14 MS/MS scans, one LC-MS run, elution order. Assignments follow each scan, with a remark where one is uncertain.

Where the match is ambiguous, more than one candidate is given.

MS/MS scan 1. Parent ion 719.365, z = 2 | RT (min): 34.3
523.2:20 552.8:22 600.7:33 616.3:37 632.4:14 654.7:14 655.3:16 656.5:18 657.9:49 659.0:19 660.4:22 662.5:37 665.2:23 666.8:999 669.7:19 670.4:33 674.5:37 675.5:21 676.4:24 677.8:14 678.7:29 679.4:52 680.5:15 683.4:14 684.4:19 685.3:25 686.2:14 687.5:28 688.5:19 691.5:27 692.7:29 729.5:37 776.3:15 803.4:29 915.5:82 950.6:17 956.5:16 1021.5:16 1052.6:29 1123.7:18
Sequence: KADAHWIT[Formyl]TPNR
Posterior probability: 0.20
Next best: KADAHWITT[Formyl]PNR (0.20)
Too few site-determining ions to place the modification firmly.
Fragment ions for the first candidate: 523.2 b5; 616.3 y5; 691.5 b6-H2O; 729.5 y6; 915.5 y7

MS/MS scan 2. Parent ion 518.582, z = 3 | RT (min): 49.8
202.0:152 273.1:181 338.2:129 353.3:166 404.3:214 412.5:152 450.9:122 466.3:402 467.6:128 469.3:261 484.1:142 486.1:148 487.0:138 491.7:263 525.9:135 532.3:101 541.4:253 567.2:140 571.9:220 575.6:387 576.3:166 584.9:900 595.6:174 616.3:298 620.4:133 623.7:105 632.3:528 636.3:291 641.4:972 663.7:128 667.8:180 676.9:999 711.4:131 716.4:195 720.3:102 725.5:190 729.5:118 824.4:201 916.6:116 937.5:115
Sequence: NSAISFDNS[Dehydrated]GIQYR
Posterior probability: 0.50
Next best: NSAISFD[Dehydrated]NSGIQYR (0.35)
Too few site-determining ions to place the modification firmly.
Fragment ions for the first candidate: 202.0 b2; 273.1 b3; 338.2 y2; 353.3 y6^2+; 450.9 b9-H2O^2+; 466.3 y3; 541.4 y9^2+; 584.9 y10^2+; 620.4 b6; 632.3 y11-H2O^2+; 636.3 y5; 641.4 y11^2+; 676.9 y12^2+; 720.3 y13^2+

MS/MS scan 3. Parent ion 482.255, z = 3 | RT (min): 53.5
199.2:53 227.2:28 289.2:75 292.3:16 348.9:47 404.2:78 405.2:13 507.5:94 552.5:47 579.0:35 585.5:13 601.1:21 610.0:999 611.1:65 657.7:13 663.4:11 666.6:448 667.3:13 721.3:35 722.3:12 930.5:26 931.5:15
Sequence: ILDRLLD[Dehydrated]GYDNR
Posterior probability: 0.65
Next best: ILD[Dehydrated]RLLDGYDNR (0.10); ILDRLLDGYD[Dehydrated]NR (0.05)
Too few site-determining ions to place the modification firmly.
Fragment ions for the first candidate: 199.2 a2; 227.2 b2; 289.2 y2; 404.2 y3; 405.2 y3 iso1; 552.5 y9^2+; 579.0 b10^2+; 610.0 y10^2+; 666.6 y11^2+; 721.3 y6; 722.3 y6 iso1; 930.5 y8-NH3; 931.5 y8-NH3 iso1

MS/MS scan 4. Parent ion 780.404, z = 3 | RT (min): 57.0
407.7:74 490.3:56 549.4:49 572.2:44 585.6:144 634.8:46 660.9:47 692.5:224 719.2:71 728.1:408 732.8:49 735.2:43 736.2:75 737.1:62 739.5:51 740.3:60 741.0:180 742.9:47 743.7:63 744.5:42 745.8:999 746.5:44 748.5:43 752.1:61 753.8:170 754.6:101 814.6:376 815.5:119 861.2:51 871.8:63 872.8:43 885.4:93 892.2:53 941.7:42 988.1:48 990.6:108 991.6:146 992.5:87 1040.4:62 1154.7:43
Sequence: [Carbamidomethyl]-SQLGDRLNVEVDAAPTVDLNR
Posterior probability: 0.30
Next best: SQLGD[Carbamidomethyl]RLNVEVDAAPTVDLNR (0.10)
Too few site-determining ions to place the modification firmly.
Fragment ions for the first candidate: 407.7 y7^2+; 585.6 b10^2+ or y11^2+; 634.8 b11^2+; 692.5 b12^2+; 728.1 b13^2+; 814.6 y7; 815.5 y7 iso1; 885.4 y8; 1040.4 b9

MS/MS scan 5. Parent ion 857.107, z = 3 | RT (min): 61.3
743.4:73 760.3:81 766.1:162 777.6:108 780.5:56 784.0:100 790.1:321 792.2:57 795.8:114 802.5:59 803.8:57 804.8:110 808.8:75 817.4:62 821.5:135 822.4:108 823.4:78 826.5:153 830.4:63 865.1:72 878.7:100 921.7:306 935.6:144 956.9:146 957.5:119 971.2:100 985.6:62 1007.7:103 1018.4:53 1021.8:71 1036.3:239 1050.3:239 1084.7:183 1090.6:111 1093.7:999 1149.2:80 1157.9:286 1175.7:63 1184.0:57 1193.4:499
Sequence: AIAQS[Formyl]GTAISSWSVNYQPLKYTR
Posterior probability: 0.20
Next best: AIAQSGT[Formyl]AISSWSVNYQPLKYTR (0.10)
Too few site-determining ions to place the modification firmly.
Fragment ions for the first candidate: 777.6 y6; 821.5 y13^2+; 865.1 y14^2+; 921.7 y15^2+; 956.9 y16^2+; 1007.7 y17^2+; 1036.3 y18^2+; 1093.7 y19^2+; 1157.9 y20^2+; 1193.4 y21^2+

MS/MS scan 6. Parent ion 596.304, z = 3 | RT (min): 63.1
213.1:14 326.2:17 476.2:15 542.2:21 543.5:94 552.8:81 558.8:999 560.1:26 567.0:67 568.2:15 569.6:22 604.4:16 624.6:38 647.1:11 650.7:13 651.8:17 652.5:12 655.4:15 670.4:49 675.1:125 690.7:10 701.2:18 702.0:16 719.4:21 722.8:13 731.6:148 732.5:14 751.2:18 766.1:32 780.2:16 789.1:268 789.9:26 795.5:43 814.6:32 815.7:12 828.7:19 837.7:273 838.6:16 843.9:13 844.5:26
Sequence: IPDLTDVNSIDKWS[Formyl]R
Posterior probability: 0.85
Chemical formula: C78H123N21O27
Share of listed intensity explained: 76%
Order not fixed by the main ion series: V7-I10, D11-R15
Fragment ions: 552.8 y14-H2O^3+; 558.8 y14^3+; 567.0 y9^2+; 624.6 y10^2+; 675.1 y11^2+; 719.4 y5; 731.6 y12^2+; 789.1 y13^2+; 814.6 y6-H2O; 815.7 y6-H2O iso1; 837.7 y14^2+

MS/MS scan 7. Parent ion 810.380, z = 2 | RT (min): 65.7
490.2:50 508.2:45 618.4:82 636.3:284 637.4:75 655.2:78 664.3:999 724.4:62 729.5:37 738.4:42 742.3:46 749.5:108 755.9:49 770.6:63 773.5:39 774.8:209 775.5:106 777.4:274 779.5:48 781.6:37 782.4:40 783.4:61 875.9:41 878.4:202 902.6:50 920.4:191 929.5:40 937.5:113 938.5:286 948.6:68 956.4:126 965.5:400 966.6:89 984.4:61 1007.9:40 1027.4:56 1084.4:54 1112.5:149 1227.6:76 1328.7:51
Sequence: GSFTDFSTIPS[Formyl]SAFK
Posterior probability: 0.45
Next best: GSFTDFSTIPSS[Formyl]AFK (0.40)
Too few site-determining ions to place the modification firmly.
Fragment ions for the first candidate: 490.2 b5-H2O; 508.2 b5; 655.2 b6; 664.3 y6; 724.4 b7-H2O; 738.4 y13^2+; 742.3 b7; 777.4 y7; 878.4 y8; 938.5 b9-H2O; 956.4 b9; 965.5 y9; 966.6 y9 iso1; 1112.5 y10; 1328.7 y12

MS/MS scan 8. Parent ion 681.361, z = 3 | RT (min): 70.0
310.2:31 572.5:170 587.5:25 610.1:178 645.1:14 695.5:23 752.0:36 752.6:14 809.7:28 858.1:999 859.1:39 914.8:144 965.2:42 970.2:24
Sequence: ITIPDLTDVNAID[Carbamidomethyl]RWSR
Posterior probability: 0.50
Next best: ITIPDLTD[Carbamidomethyl]VNAIDRWSR (0.15)
Too few site-determining ions to place the modification firmly.
Fragment ions for the first candidate: 310.2 b3-H2O; 572.5 y14^3+; 587.5 y9^2+; 610.1 y15^3+; 695.5 y11^2+; 752.0 y12^2+; 809.7 y13^2+; 858.1 y14^2+; 914.8 y15^2+; 965.2 y16^2+

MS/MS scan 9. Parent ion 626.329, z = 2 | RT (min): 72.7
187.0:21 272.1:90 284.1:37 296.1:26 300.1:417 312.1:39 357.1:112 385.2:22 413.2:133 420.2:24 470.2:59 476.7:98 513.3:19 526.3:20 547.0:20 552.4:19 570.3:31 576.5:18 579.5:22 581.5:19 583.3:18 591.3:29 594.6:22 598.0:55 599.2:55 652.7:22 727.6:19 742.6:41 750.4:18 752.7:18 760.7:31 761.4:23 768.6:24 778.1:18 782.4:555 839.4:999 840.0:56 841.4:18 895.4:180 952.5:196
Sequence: IWIPD[Carbamidomethyl]TFFR
Posterior probability: 0.70
Fragment ions: 272.1 a2; 300.1 b2; 385.2 a3; 413.2 b3; 420.2 y6^2+; 476.7 y7^2+; 570.3 y4; 839.4 y6; 952.5 y7

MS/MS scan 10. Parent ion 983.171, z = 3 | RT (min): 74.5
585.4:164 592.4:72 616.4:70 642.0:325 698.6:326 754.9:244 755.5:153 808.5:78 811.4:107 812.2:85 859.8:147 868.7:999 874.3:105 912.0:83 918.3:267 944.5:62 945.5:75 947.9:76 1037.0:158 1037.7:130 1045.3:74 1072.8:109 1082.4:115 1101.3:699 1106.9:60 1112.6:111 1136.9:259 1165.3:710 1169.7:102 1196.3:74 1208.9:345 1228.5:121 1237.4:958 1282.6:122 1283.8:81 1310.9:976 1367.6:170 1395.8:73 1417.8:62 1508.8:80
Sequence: ITIFGSGAGASC[Trioxidation]VNLLILSHHSEGLFQK
Posterior probability: 0.85
Chemical formula: C130H207N35O41S
Share of listed intensity explained: 88%
Order not fixed by the main ion series: S11-C12, S22-E23, G24-K28
Fragment ions: 585.4 y10^2+; 592.4 y5; 642.0 y11^2+; 698.6 y12^2+; 754.9 y13^2+; 808.5 y7; 811.4 y14^2+; 868.7 y15^2+; 874.3 y25^3+; 912.0 y26^3+; 918.3 y16^2+; 944.5 b11-H2O; 945.5 y8; 1037.0 y18^2+; 1072.8 y19^2+; 1082.4 y9; 1101.3 y20^2+; 1136.9 y21^2+; 1165.3 y22^2+; 1169.7 y10 or b23-H2O^2+; 1208.9 y23^2+; 1237.4 y24^2+; 1282.6 y11; 1283.8 y11 iso1; 1310.9 y25^2+; 1367.6 y26^2+; 1395.8 y12; 1417.8 y27^2+; 1508.8 y13

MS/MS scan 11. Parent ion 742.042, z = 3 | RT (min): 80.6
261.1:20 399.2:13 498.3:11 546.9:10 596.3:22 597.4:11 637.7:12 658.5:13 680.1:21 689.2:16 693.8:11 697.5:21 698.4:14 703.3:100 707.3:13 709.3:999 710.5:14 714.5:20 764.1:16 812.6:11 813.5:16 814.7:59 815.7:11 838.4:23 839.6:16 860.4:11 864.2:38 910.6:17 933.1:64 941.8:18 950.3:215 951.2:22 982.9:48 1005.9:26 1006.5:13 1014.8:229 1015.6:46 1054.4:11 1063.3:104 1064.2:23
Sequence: VPEGDVTVILNNLLEGYDNK with a sodium ion in place of a proton (+21.982 Da) (unlocalised)
Posterior probability: 0.90
Fragment ions: 261.1 y2; 596.3 y5; 814.7 y14^2+; 864.2 y15^2+; 950.3 y17^2+; 982.9 b18^2+; 1014.8 y18^2+; 1063.3 y19^2+

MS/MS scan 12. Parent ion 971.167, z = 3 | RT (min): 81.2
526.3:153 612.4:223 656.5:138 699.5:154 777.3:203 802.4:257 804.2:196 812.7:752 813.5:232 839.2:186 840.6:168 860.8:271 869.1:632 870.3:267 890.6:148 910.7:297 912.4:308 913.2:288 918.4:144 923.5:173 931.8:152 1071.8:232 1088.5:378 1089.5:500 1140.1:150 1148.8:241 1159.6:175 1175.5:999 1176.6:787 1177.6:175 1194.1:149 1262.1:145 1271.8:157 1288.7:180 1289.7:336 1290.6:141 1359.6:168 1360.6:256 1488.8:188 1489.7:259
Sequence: KQEIIKVTEQLIEAISNGDFES[Formyl]YTK
Posterior probability: 0.25
Next best: KQEIIKVTEQLIEAISNGDFESYT[Formyl]K (0.15)
Too few site-determining ions to place the modification firmly.
Fragment ions for the first candidate: 526.3 y4; 612.4 b5; 777.3 b13^2+; 802.4 y6; 812.7 b14^2+; 869.1 b15^2+; 912.4 b16^2+; 1088.5 y9; 1175.5 y10; 1176.6 y10 iso1; 1194.1 b21^2+; 1288.7 y11; 1359.6 y12; 1488.8 y13

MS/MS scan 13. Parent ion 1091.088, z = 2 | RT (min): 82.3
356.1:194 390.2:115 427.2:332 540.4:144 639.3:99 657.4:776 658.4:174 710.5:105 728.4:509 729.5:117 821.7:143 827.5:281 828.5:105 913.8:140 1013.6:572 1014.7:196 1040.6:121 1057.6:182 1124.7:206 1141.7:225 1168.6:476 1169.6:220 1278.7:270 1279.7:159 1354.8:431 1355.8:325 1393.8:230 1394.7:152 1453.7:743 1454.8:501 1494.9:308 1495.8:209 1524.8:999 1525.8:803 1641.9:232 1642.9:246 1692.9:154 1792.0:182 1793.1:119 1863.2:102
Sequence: [Formyl]-TLLALFTDHQWVAPAVATAK
Posterior probability: 0.85
Chemical formula: C102H157N25O28
Share of listed intensity explained: 98%
Order not fixed by the main ion series: T1-L3, P14-A15, T18-K20
Fragment ions: 356.1 b3; 390.2 y4; 427.2 b4; 540.4 b5; 639.3 y7-H2O; 657.4 y7; 658.4 y7 iso1; 710.5 y8-H2O; 728.4 y8; 729.5 y8 iso1; 821.7 y15^2+; 827.5 y9; 828.5 y9 iso1; 913.8 y17^2+; 1013.6 y10; 1014.7 y10 iso1; 1040.6 b9; 1124.7 y11-NH3; 1141.7 y11; 1168.6 b10; 1169.6 b10 iso1; 1278.7 y12; 1279.7 y12 iso1; 1354.8 b11; 1355.8 b11 iso1; 1393.8 y13; 1394.7 y13 iso1; 1453.7 b12; 1454.8 b12 iso1; 1494.9 y14; 1495.8 y14 iso1; 1524.8 b13; 1525.8 b13 iso1; 1641.9 y15; 1642.9 y15 iso1; 1692.9 b15; 1792.0 b16; 1793.1 b16 iso1; 1863.2 b17

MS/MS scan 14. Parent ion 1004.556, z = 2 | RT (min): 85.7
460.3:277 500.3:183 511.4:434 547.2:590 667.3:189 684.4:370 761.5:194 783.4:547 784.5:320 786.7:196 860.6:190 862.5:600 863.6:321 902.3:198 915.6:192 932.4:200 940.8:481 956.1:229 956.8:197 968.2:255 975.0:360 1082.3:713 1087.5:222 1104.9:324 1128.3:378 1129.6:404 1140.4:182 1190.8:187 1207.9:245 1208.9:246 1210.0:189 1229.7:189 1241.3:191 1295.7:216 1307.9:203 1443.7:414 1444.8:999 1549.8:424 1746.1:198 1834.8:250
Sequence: [Formyl]-TSLGITTVLTMTTLSTIAR
Posterior probability: 0.35
Fragment ions: 460.3 y4; 500.3 b5; 547.2 y5; 684.4 b7-H2O; 761.5 y7; 783.4 b8-H2O; 784.5 b8-H2O iso1; 862.5 y8; 863.6 y8 iso1; 1190.8 y11-NH3; 1207.9 y11; 1229.7 b12-H2O

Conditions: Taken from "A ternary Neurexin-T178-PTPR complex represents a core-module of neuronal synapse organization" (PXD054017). Species in the dataset: Mus musculus and Rattus norvegicus. Sample details: material: brain membrane fraction; treatment: affinity purification with anti-GBRA1; method: Orbitrap Elite, CID top10. Digestion enzyme: trypsin. Expect fragment mass errors of up to 0.5 m/z.